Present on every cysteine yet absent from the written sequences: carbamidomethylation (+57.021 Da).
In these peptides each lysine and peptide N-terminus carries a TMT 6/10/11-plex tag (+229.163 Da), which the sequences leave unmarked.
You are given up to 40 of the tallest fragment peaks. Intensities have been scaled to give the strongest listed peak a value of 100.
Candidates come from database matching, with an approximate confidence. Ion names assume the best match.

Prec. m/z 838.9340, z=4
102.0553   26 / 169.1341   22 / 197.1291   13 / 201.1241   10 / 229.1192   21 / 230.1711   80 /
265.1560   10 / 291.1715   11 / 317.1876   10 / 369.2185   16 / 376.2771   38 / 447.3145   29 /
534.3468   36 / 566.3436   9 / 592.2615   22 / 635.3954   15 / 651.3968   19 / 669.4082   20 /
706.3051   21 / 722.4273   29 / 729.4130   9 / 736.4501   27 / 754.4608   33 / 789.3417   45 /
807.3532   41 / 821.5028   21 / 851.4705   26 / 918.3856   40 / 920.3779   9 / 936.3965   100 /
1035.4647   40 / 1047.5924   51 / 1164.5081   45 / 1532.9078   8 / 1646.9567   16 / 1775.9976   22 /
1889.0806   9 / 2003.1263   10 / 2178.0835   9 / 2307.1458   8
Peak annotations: {"y1": 376.2771, "y2": 447.3145, "y3": 534.3468, "y4": 635.3954, "y5": 722.4273, "y6": 851.4705, "y8": 1047.5924, "y10": 1532.9078, "y11": 1646.9567, "y12": 1775.9976, "y13": 1889.0806, "y14": 2003.1263, "b3": 592.2615, "b4": 706.3051, "b5": 807.3532, "b6": 936.3965, "b7": 1035.4647, "b8": 1164.5081, "b15": 2178.0835, "b5-H2O": 789.3417, "b6-H2O": 918.3856, "internal PV-CO": 169.1341, "internal PV": 197.1291, "internal EV-CO": 201.1241, "internal EV": 229.1192, "internal ENKQ": 729.4130, "imm. E": 102.0553, "intact tag": 230.1711}
Proposed peptide: CSDNTEVEVSNLENKQPVESTSAK (prob. 0.99)
Elemental formula: C131[13C]12H237N34[15N]3O52S
Monoisotopic mass: 3351.7073 Da
Cleavages seen: 19 of 23
Protein match: Anillin (ANLN, Q9NQW6)
Location: 71-94
Taxon: Homo sapiens
Measured neutral mass: 3351.707 Da

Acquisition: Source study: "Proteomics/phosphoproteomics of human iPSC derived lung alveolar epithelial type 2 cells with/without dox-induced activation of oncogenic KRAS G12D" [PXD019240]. Taxonomy: Homo sapiens. Recorded for this sample: strain: iPSC line with NKX2-1 GFP and SFTPC tdTomato reporters; material: iPSC-derived alveolar epithelial type 2 cells; genotype: doxycycline-inducible KRAS G12D in AAVS1; extract: whole proteome; tmt mix: doxycycline vs vehicle. Digestion: trypsin. For these measurements the instrument was Q Exactive HF-X. The peak lists were processed by MaxQuant, which moves fragments of known charge to their 1+ m/z.